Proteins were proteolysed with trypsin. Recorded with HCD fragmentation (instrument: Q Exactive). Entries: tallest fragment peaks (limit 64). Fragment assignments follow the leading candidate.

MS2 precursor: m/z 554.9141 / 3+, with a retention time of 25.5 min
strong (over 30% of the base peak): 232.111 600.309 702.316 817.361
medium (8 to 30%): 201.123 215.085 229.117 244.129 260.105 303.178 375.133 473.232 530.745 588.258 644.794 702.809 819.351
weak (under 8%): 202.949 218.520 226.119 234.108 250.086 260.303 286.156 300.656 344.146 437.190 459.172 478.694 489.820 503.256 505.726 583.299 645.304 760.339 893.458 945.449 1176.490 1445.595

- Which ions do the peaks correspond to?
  {"y2 +QR": 303.178, "y4 +AE": 503.256, "y5 +P": 600.309, "y5 2+": 300.656, "y6 +C(+57.02)": 760.339, "y7 +G": 817.361, "y8 +K": 945.449, "y8 2+": 473.232, "y9 2+ +D": 530.745, "y10 2+ +D": 588.258, "y11 2+ +L": 644.794, "y12 2+ +D": 702.316, "b2 +C(+57.02)V": 260.105, "b3 +D": 375.133, "a2": 232.111, "internal DL-CO": 201.123, "internal DL": 229.117, "internal DK": 244.129, "internal DLD": 344.146, "internal DLDD": 459.172}

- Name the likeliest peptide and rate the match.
  C(+57.02)VDLDDKGC(+57.02)PAEQR
Estimated confidence: 0.99
Also possible: none

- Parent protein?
  Receptor tyrosine-protein kinase erbB-2 (ERBB2, P04626), residues 634 to 647.

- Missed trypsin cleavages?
  The chain stayed uncut after K7, which makes 1.

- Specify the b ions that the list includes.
  b2 and b3.

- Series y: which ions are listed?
  y2, y4, y5, y6, y7, y8, y9, y10, y11 and y12.